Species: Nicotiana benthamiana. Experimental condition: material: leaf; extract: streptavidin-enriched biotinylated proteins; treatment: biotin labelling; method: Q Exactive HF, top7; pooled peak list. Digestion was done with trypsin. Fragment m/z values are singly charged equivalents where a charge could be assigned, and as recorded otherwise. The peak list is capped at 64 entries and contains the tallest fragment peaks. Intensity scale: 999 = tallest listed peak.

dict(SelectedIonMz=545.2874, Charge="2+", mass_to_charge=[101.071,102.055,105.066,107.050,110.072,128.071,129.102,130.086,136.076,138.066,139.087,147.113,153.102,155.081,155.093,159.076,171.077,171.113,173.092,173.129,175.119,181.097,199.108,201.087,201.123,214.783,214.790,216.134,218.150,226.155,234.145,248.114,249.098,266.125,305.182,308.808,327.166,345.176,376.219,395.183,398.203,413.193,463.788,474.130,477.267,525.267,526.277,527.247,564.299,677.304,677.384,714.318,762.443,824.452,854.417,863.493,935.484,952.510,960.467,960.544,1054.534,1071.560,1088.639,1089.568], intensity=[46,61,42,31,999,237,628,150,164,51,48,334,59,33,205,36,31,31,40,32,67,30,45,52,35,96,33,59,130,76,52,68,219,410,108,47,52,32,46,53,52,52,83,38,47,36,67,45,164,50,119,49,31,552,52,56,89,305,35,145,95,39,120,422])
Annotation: {"110.072": "imm(H)", "129.102": "y1-H2O", "824.452": "y8", "1089.568": "prec", "266.125": "b2", "147.113": "y1", "952.510": "y9", "249.098": "b2-NH3", "564.299": "y6", "130.086": "y1-NH3", "218.150": "y2", "677.384": "y7", "305.182": "y3", "935.484": "y9-NH3", "248.114": "b2-H2O", "526.277": "b4", "395.183": "b3-H2O", "413.193": "b3", "854.417": "b8-H2O", "477.267": "y5", "376.219": "y4", "101.071": "imm(Q)", "173.092": "internal-TA", "159.076": "internal-AS", "201.123": "y2-NH3", "155.081": "internal-TA-H2O"}
Best hit: HQFISTASAK (high)
Mods: none | Precursor mass error: -1.1 ppm | Cleavages seen: 9 of 9 | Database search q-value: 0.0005